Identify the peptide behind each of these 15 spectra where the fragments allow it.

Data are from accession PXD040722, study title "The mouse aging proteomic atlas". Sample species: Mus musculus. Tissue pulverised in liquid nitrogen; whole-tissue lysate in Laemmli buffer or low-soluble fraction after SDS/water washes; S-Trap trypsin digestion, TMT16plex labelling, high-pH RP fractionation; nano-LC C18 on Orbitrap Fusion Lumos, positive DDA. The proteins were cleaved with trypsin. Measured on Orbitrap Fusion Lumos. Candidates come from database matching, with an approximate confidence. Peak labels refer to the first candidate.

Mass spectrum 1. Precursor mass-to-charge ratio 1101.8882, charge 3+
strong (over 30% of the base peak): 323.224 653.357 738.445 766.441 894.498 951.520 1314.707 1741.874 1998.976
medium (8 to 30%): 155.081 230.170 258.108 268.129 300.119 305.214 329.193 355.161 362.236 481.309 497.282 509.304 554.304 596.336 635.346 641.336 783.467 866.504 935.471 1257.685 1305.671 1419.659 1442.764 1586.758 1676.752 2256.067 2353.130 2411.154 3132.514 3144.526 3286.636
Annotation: y3+ = 329.193; y5+ = 497.282; y6+ = 554.304; y7+ = 641.336; b1+ = 362.236; y11-H2O+ = 935.471; whole tag = 305.214
Best candidate: [TMTpro]-GHRGFSGLQGPPGSPGSPGEQGPSGASGPAGPR picked at isotope +2
Reliability: uncertain
Lower-ranked matches: nothing close

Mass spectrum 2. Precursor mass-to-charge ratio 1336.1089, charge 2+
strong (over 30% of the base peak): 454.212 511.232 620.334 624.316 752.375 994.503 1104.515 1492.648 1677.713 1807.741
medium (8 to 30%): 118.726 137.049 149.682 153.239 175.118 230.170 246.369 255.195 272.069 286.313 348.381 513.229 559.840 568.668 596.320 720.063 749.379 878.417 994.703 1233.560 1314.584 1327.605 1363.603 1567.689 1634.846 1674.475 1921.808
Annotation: y1+ = 175.118; y6+ = 620.334; y7+ = 749.379; y8+ = 878.417; y10+ = 1104.515; y11+ = 1233.560; y15+ = 1677.713; b1+ = 454.212; b2+ = 511.232; b3+ = 624.316; b4+ = 752.375; b6+ = 994.503; b11+ = 1567.689; a3+ = 596.320; p-NH3++ = 1327.605
Best candidate: [+304.2071]-C[+45.9877]GIQLEGEEEEPEEESTLGSR
Reliability: probable
Lower-ranked matches: nothing close

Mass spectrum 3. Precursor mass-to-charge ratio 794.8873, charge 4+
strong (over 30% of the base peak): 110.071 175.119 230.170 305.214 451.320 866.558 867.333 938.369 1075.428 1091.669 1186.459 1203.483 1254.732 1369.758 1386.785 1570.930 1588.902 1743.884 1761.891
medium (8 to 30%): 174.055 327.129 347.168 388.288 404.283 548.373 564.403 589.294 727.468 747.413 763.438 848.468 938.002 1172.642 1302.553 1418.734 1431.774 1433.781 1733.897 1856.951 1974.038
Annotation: y1+ = 175.119; y3+ = 347.168; y5+ = 589.294; y7+ = 867.333; y8+ = 938.369; y9+ = 1075.428; y10+ = 1203.483; y11+ = 1302.553; b2+ = 866.558; b5+ = 1091.669; b6+ = 1254.732; b7+ = 1369.758; b10+ = 1761.891; b12+ = 1974.038; y10-NH3+ = 1186.459; b10-H2O+ = 1743.884; b11-H2O+ = 1856.951; a10+ = 1733.897; imm H = 110.071; whole tag = 305.214
Best candidate: [+304.2071]-K[+304.2071]EPGAYDW[+31.9898]SSIVQHAC[+45.9877]ELEGDR
Reliability: uncertain
Lower-ranked matches: nothing close

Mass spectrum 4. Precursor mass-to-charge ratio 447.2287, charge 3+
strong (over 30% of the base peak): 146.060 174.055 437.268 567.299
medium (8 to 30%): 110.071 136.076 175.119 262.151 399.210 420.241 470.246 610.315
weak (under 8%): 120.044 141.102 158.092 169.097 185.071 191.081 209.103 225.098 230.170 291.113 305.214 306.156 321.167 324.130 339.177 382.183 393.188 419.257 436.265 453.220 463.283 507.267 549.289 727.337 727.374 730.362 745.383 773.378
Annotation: y1+ = 175.119; y2+ = 262.151; y3+ = 399.210; y4+ = 470.246; y5+ = 567.299; y6+ = 730.362; b1+ = 420.241; b2+ = 610.315; b3+ = 773.378; y1-NH3+ = 158.092; y3-NH3+ = 382.183; y4-NH3+ = 453.220; y5-H2O+ = 549.289; a3+ = 745.383; int. PA-CO = 141.102; int. PA = 169.097; int. AH = 209.103; int. HS = 225.098; int. PAH = 306.156; int. PAHS = 393.188; imm H = 110.071; imm Y = 136.076; whole tag = 305.214
Best candidate: [TMTpro]-DW[Trp->Kynurenin]YPAHSR
Reliability: probable
Lower-ranked matches: nothing close

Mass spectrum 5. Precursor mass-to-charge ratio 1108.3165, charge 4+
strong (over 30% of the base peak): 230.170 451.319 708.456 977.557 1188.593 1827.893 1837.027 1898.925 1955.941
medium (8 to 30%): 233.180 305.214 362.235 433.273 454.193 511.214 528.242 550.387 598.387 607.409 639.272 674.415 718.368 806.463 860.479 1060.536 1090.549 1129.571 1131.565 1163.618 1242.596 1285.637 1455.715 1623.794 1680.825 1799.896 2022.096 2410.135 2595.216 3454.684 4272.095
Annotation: y1+ = 451.319; y2+ = 550.387; y3+ = 607.409; y4+ = 708.456; y7+ = 977.557; y9+ = 1163.618; y13+ = 1837.027; y15+ = 2022.096; b1+ = 362.235; b2+ = 433.273; b5+ = 718.368; b8+ = 1060.536; b9+ = 1131.565; b10+ = 1188.593; b11+ = 1285.637; b13+ = 1455.715; b15+ = 1623.794; b16+ = 1680.825; b17+ = 1827.893; b18+ = 1898.925; b19+ = 1955.941; y5-NH3+ = 806.463; a17+ = 1799.896; int. PP[Oxidation]GAD = 454.193; int. PP[Oxidation]GADG = 511.214; int. P[Oxidation]GAK[TMTpro] = 674.415; int. P[Oxidation]GAK[TMTpro]GE = 860.479; whole tag = 305.214
Best candidate: [TMTpro]-GAP[Oxidation]GDRGEAGPP[Oxidation]GPAGFAGPP[Oxidation]GADGQP[Oxidation]GAK[TMTpro]GEPGDTGVK[TMTpro]
Reliability: favoured
Lower-ranked matches: nothing close

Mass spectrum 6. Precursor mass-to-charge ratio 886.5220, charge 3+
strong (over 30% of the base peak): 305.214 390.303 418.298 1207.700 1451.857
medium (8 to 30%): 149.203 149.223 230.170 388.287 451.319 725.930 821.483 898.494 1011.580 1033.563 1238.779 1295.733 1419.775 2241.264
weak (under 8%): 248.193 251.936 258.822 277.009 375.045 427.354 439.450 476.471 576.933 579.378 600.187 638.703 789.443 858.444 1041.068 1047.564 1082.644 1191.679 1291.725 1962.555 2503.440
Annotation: y1+ = 451.319; y2+ = 579.378; y4+ = 898.494; y5+ = 1011.580; y7+ = 1207.700; y9+ = 1419.775; b1+ = 418.298; b6+ = 1238.779; b8++ = 725.930; a1+ = 390.303; int. PFSGK[TMTpro] = 821.483; whole tag = 305.214
Best candidate: [TMTpro]-IPFSGK[TMTpro]PDPVITW[Dioxidation]QK[TMTpro]
Reliability: probable
Lower-ranked matches: nothing close

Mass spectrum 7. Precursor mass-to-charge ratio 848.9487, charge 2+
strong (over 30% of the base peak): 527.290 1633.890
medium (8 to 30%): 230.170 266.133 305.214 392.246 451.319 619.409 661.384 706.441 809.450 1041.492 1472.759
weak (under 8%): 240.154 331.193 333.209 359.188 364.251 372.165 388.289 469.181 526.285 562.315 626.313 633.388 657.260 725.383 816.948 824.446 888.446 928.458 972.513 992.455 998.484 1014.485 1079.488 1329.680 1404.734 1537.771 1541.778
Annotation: y1+ = 451.319; y3+ = 619.409; y4+ = 706.441; y5+ = 809.450; y6+ = 972.513; b1+ = 392.246; b3+ = 626.313; b4+ = 725.383; b5+ = 888.446; y7-H2O++ = 527.290; b3-CH4SO+ = 562.315; b4-CH4SO+ = 661.384; b5-CH4SO+ = 824.446; b7-CH4SO+ = 1014.485; a1+ = 364.251; p-CH4SO++ = 816.948; whole tag = 305.214
Best candidate: [+304.2071]-SM[+15.9949]SVYCSPAK[+304.2071]
Reliability: probable
Lower-ranked matches: nothing close

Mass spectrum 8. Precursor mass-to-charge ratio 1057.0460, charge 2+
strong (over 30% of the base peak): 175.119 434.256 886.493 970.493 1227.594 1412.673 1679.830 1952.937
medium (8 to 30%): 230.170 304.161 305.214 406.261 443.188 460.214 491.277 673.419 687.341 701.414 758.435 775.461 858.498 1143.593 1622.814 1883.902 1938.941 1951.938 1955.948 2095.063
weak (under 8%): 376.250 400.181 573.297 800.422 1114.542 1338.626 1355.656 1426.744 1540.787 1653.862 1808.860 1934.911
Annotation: y1+ = 175.119; y4+ = 460.214; y5+ = 573.297; y7+ = 687.341; y8+ = 800.422; y10+ = 970.493; y12+ = 1114.542; y13+ = 1227.594; y14+ = 1355.656; y15+ = 1412.673; y17+ = 1622.814; y18+ = 1679.830; b1+ = 434.256; b2+ = 491.277; b4+ = 701.414; b5+ = 758.435; b6+ = 886.493; b9+ = 1143.593; b12+ = 1426.744; b14+ = 1540.787; b15+ = 1653.862; y4-NH3+ = 443.188; y14-NH3+ = 1338.626; a1+ = 406.261; a4+ = 673.419; a6+ = 858.498; whole tag = 305.214
Best candidate: [TMTpro]-EGPLGQP[Oxidation]GSP[Oxidation]GLGGLP[Oxidation]GDR
Reliability: favoured
Lower-ranked matches: nothing close

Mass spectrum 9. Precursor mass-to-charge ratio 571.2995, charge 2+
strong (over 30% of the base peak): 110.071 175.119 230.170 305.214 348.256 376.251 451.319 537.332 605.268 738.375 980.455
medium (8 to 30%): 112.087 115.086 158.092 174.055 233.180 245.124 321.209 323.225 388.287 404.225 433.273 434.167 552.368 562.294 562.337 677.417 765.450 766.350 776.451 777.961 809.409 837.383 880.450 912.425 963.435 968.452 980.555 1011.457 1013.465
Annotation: y1+ = 175.119; y4+ = 404.225; y7+ = 766.350; b1+ = 376.251; b2+ = 433.273; b4+ = 738.375; b5+ = 809.409; b6+ = 880.450; y1-NH3+ = 158.092; y2-NH3+ = 245.124; y5-NH3+ = 605.268; a1+ = 348.256; p-H2O++ = 562.294; int. GSW[Dioxidation]A = 434.167; imm R-NH3 = 112.087; whole tag = 305.214
Best candidate: [TMTpro]-AGSW[Dioxidation]AASR
Reliability: probable
Lower-ranked matches: nothing close

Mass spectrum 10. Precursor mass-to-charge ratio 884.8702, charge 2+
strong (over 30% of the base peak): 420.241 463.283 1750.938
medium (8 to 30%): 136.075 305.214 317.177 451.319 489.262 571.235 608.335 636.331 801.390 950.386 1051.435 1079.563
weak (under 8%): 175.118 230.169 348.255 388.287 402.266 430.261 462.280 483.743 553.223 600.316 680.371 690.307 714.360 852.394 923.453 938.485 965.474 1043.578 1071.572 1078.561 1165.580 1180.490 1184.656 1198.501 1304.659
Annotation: y1+ = 451.319; y2+ = 600.316; y3+ = 714.360; y4+ = 801.390; y5+ = 950.386; y6+ = 1051.435; y7+ = 1198.501; b1+ = 420.241; b2+ = 571.235; y7-H2O+ = 1180.490; b2-H2O+ = 553.223; a3+ = 690.307; whole tag = 305.214
Best candidate: [+304.2071]-DC[+47.9847]FTC[+45.9877]SNC[+45.9877]K[+304.2071]
Reliability: uncertain
Lower-ranked matches: nothing close

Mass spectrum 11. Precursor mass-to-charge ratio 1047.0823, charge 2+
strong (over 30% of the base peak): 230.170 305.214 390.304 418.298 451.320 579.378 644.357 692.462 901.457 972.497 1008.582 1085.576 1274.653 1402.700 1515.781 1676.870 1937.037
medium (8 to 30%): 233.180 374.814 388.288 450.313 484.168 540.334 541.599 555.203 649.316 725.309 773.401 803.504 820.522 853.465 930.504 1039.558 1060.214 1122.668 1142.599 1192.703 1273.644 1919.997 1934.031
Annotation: y1+ = 451.320; y2+ = 579.378; y3+ = 692.462; y4+ = 820.522; y6+ = 1008.582; y8+ = 1192.703; b1+ = 418.298; b3+ = 644.357; b4+ = 773.401; b5+ = 901.457; b6+ = 972.497; b7+ = 1085.576; b8+ = 1142.599; b9+ = 1273.644; a1+ = 390.304; int. ED[Dehydrated]EQ = 484.168; whole tag = 305.214
Best candidate: [TMTpro]-IED[Dehydrated]EQALGMQLQK[TMTpro]
Reliability: uncertain
Lower-ranked matches: [TMTpro]-IE[Dehydrated]DEQALGMQLQK[TMTpro], outside chance
These differ only in where the modification sits.

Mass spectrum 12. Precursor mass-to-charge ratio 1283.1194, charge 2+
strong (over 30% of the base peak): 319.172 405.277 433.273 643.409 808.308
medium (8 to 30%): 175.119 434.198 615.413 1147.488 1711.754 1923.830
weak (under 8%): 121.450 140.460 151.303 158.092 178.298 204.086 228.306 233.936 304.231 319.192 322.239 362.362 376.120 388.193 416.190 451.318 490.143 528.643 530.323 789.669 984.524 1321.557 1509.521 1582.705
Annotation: y1+ = 175.119; y3+ = 319.172; y4+ = 434.198; y8+ = 808.308; y11+ = 1147.488; y13+ = 1321.557; b1+ = 433.273; b2+ = 530.323; b3+ = 643.409; b6+ = 984.524; y1-NH3+ = 158.092; y4-H2O+ = 416.190; a1+ = 405.277; a3+ = 615.413; int. PGAC[+45.9877]N[+0.9840] = 490.143
Best candidate: [+304.2071]-QPLPDEFLSSPLEPGAC[+45.9877]N[+0.9840]GSR
Reliability: probable
Lower-ranked matches: nothing close

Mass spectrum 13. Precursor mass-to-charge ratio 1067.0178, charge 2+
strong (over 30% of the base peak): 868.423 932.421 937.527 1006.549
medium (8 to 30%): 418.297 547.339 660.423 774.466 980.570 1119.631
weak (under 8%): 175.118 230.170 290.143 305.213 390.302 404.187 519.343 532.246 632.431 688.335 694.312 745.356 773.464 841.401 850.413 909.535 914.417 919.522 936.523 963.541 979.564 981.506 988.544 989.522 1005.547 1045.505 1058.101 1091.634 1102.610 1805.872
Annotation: y1+ = 175.118; y2+ = 290.143; y4+ = 404.187; y5+ = 532.246; y7+ = 688.335; y9+ = 932.421; y10+ = 1045.505; b1+ = 418.297; b2+ = 547.339; b3+ = 660.423; b4+ = 774.466; b5+ = 937.527; y9-CH4SO+ = 868.423; y9-H2O+ = 914.417; y10-CH4SO+ = 981.506; b5-H2O+ = 919.522; a1+ = 390.302; a2+ = 519.343; a3+ = 632.431; a5+ = 909.535; whole tag = 305.213
Best candidate: [+304.2071]-LELNYC[+45.9877]IPM[+15.9949]GVQGGDR picked at isotope +2
Reliability: uncertain
Lower-ranked matches: [+304.2071]-LELNYC[+45.9877]IP[+15.9949]MGVQGGDR picked at isotope +2, outside chance
These differ only in where the modification sits.

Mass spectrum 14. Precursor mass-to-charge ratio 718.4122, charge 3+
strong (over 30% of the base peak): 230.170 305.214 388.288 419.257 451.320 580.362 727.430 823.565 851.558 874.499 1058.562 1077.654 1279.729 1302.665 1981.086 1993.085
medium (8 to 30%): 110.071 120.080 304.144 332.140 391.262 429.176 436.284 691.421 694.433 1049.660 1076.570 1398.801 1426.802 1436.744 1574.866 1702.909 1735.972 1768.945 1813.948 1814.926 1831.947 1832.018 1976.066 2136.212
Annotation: y1+ = 451.320; y2+ = 580.362; y3+ = 727.430; y4+ = 874.499; y5+ = 1076.570; y7+ = 1302.665; b1+ = 419.257; b2+ = 851.558; b4+ = 1077.654; b5+ = 1279.729; b6+ = 1426.802; b8+ = 1702.909; y5-H2O+ = 1058.562; a1+ = 391.262; a2+ = 823.565; a4+ = 1049.660; a6+ = 1398.801; int. PEW[Oxidation] = 429.176; imm F = 120.080; whole tag = 305.214
Best candidate: [TMTpro]-NK[TMTpro]PEW[Oxidation]FFEK[TMTpro]
Reliability: probable
Lower-ranked matches: nothing close

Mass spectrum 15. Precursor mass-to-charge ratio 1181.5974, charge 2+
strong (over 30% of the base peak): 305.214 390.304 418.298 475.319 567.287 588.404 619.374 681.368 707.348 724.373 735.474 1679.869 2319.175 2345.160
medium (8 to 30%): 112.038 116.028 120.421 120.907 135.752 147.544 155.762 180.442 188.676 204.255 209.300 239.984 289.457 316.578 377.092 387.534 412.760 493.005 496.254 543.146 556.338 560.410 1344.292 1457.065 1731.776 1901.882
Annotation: y4+ = 496.254; y5+ = 567.287; b1+ = 418.298; b2+ = 475.319; b3+ = 588.404; b4+ = 735.474; a1+ = 390.304; a3+ = 560.410; whole tag = 305.214
Best candidate: [TMTpro]-IGIFSEN[Deamidated]EEVTDRAYTGR
Reliability: favoured
Lower-ranked matches: nothing close